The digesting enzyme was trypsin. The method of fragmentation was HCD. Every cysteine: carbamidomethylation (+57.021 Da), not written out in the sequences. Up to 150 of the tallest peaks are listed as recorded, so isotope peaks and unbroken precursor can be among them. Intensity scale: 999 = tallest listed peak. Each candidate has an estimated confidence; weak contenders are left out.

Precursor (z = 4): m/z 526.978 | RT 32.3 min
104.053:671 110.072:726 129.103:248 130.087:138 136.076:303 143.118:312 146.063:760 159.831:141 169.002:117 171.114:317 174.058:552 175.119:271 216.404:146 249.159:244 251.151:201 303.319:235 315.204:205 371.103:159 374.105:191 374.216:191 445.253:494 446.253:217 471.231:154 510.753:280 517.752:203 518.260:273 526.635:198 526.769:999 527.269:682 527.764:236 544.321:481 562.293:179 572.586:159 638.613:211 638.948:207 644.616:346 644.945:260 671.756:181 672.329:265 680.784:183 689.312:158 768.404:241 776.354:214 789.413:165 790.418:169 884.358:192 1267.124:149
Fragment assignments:
175.119: y1+
374.216: y3+
445.253: y4+
544.321: y5+
768.404: y7+
510.753: y9++
689.312: y12++
572.586: y15+++
644.616: y17+++
174.058: b1+
146.063: a1+
143.118: int. VA-CO
171.114: int. VA
104.053: imm(M)
110.072: imm(H)
446.253: y4+ M+1
644.945: y17+++ M+1
Top hit: (ac)-MDTSNHNQDHDSHVAAQR
Assignment confidence: high
Chemical formula: C82H125N31O33S | Theoretical neutral mass: 2103.8777 Da | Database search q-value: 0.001